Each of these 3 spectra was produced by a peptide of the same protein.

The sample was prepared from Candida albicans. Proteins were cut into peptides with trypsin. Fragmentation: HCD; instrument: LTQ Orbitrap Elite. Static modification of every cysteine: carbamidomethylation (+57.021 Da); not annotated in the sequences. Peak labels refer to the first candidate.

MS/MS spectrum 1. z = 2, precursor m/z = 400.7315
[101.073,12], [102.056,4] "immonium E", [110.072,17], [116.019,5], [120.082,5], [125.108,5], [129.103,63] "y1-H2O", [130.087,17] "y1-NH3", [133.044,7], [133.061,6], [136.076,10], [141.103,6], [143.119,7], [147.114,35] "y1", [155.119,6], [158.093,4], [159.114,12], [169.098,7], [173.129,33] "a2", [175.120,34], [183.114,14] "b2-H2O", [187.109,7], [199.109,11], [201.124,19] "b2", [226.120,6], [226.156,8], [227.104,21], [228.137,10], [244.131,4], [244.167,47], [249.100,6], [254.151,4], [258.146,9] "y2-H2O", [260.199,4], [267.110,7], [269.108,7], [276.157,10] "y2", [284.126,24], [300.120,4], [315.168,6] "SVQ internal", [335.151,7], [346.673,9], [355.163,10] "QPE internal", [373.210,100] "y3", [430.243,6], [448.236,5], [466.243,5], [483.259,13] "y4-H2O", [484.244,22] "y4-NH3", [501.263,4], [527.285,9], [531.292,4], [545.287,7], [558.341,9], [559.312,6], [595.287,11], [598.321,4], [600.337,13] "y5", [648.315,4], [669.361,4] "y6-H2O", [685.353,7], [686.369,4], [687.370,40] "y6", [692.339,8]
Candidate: LSVQPEK
Confidence: confident

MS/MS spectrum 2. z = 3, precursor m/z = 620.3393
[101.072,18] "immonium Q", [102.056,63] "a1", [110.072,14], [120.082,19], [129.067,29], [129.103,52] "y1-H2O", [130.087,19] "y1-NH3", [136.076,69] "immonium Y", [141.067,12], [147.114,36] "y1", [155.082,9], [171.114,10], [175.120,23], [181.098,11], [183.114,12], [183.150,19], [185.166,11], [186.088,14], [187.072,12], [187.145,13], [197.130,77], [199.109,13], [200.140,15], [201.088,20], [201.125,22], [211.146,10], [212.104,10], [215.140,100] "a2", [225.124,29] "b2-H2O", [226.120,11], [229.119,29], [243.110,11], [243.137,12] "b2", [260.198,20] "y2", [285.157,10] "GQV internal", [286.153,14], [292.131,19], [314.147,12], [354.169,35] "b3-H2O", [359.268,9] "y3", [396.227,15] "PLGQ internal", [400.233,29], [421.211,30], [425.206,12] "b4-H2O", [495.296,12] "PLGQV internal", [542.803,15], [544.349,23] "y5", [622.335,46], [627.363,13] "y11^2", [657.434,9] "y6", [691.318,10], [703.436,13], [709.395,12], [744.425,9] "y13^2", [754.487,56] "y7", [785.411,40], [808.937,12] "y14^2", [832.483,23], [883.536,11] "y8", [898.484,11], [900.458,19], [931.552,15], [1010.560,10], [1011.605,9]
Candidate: EIEAYQNKEPLGQVLK
Confidence: confident

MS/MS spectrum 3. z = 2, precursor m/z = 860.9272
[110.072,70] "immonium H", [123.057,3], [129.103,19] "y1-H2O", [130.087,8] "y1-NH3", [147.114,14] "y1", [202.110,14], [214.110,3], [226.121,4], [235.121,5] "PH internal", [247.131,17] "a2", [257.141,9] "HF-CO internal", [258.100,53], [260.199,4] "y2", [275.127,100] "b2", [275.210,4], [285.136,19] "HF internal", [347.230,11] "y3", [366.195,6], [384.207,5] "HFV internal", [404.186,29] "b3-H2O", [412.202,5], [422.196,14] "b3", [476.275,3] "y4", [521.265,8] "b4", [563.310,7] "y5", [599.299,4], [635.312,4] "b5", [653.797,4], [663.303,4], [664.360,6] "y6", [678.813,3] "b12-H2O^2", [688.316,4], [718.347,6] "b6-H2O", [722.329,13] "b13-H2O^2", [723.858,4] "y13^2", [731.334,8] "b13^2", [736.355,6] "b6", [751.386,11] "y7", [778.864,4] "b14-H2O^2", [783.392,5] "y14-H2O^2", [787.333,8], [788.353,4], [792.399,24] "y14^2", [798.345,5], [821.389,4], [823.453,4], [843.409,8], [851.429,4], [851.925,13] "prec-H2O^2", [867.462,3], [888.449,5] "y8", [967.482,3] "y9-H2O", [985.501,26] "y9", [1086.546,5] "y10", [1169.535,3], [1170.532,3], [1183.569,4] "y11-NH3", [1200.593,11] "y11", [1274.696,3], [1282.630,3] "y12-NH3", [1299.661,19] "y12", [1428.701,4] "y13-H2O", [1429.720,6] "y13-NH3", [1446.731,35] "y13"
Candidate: HHFVNTPHSTSESIK
Confidence: confident

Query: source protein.
Glycine cleavage system P protein (GCV2, A0A1D8PE97).

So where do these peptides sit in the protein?
LSVQPEK (83-89), HHFVNTPHSTSESIK (766-780), EIEAYQNKEPLGQVLK (917-932).

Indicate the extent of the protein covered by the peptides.
38 of 999 residues; coverage 4%.